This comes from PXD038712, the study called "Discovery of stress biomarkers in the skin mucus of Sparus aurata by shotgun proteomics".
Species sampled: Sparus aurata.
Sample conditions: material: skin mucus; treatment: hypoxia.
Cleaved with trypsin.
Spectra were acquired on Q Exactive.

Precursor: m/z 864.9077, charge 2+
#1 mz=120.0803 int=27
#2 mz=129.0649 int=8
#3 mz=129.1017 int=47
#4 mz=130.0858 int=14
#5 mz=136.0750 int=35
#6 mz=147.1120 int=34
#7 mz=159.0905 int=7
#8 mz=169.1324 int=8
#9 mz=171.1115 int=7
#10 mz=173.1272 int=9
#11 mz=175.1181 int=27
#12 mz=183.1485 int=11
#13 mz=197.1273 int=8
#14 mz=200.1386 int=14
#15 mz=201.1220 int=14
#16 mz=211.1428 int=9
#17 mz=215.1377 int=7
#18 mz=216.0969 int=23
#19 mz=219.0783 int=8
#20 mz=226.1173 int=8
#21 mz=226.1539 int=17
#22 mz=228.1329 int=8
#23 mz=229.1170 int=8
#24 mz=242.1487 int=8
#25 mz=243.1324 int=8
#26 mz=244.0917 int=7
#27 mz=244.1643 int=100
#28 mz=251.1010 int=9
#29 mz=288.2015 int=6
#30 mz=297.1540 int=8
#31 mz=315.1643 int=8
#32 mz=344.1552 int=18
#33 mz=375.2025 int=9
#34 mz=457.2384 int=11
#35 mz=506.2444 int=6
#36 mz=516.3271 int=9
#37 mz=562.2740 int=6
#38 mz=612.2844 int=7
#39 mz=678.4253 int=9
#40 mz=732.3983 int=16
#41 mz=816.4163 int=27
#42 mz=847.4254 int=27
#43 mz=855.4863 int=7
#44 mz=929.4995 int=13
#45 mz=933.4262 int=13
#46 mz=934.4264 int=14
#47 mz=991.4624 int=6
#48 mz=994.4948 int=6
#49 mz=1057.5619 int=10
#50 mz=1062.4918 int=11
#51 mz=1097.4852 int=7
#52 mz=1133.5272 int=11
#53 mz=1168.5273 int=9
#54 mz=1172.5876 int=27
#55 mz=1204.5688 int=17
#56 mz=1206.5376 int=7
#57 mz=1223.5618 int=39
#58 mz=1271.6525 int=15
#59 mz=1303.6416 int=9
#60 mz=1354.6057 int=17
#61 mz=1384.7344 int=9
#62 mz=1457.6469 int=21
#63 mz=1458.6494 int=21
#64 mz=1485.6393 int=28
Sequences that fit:
- RVFITDDFNDMMPK (99%)
Chemical formula: C76H117N19O23S2
Calculated monoisotopic mass: 1727.8011 Da
Precursor mass error: -0.2 ppm
Observed mass: 1727.801 Da
What each peak is: imm(F) 120.0803, y1-H2O 129.1017, y1-NH3 130.0858, y1 147.1120, y2-H2O 226.1539, y2 244.1643, y3 375.2025, y4 506.2444, b4 516.3271, b10 2+ 612.2844, b6 732.3983, b7 847.4254, b8 994.4948, b10-NH3 1206.5376, b10 1223.5618, b11 1354.6057, a12 1457.6469, a12 13C 1458.6494, b12 1485.6393